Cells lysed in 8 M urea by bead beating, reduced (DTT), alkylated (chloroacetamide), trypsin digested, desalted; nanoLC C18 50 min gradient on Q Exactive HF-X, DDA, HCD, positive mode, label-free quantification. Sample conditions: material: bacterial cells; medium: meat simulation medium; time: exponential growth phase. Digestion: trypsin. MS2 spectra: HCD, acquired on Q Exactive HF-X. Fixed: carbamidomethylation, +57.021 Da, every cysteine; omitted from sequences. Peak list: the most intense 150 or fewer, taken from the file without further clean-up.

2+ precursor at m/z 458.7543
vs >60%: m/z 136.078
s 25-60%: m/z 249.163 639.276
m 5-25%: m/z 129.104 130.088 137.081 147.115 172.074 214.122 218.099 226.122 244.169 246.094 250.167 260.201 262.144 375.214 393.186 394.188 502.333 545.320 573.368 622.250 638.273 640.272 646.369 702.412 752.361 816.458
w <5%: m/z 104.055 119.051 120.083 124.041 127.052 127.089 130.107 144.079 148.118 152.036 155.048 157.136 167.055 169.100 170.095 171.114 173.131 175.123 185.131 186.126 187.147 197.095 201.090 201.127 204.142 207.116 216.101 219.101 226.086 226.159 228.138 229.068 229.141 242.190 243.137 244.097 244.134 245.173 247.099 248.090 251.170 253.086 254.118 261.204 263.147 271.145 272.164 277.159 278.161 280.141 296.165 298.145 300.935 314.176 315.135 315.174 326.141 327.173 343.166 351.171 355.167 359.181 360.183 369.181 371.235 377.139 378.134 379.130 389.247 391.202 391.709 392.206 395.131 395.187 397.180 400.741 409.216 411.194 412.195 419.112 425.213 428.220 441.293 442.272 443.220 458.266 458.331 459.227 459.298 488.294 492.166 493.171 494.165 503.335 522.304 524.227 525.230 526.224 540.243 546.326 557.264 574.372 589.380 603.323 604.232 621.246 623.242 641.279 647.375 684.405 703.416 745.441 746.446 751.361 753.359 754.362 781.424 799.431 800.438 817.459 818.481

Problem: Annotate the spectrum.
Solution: y1 at 147.115; y2 at 244.169; y3 at 375.214; y4 at 488.294; y5 at 545.320; y6 at 646.369; y7 at 745.441; b2 at 172.074; b3 at 271.145; y1-H2O at 129.104; y1-NH3 at 130.088; y2-H2O at 226.159; y6-NH3++ at 315.174; b2-NH3 at 155.048; b3-NH3 at 254.118; b4-NH3 at 355.167; a2 at 144.079; imm(M) at 104.055; y1-H2O isotope at 130.107; y1 isotope at 148.118; y2 isotope at 245.173; y5 isotope at 546.326; y6 isotope at 647.375; y7 isotope at 746.446

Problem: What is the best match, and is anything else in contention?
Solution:
  GNVTGIMPK	probable
Probably mixed in: VNEALEIK (2+), giving b2 at 214.122; y2 at 260.201; b3 at 343.166; y3 at 389.247; y4 at 502.333; y5 at 573.368; y6 at 702.412; y7 at 816.458